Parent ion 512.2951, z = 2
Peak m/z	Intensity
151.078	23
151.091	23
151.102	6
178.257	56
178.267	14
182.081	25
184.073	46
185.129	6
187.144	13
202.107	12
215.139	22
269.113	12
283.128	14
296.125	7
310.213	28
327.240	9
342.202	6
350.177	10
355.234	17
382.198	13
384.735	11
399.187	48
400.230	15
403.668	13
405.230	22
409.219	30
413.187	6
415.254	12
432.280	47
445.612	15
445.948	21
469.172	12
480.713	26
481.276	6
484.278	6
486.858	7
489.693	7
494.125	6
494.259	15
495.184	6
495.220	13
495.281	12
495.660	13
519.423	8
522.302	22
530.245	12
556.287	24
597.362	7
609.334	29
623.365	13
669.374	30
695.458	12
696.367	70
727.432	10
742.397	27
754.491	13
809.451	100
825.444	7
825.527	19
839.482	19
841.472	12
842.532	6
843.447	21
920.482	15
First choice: LTISSLFSR
Match confidence: 99%
Precursor mass error: -0.4 ppm
Explained intensity: 30%
Taxon: Homo sapiens
Interpreted peaks: 187.144: a2; 215.139: b2; 310.213: b3-H2O; 405.230: y7 2+; 409.219: y3; 415.254: b4; 484.278: b5-H2O; 522.302: y4; 597.362: b6-H2O; 609.334: y5; 696.367: y6; 809.451: y7

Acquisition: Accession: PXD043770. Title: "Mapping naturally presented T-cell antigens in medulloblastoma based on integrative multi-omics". Source species: Homo sapiens. The sample: material: brain tumor tissue; clinical group: medulloblastoma; extract: HLA class I immunoprecipitation (W6/32). Keep in mind that nobody digested this sample with a protease before measuring it. Instrument: Orbitrap Fusion Lumos; fragmentation: CID.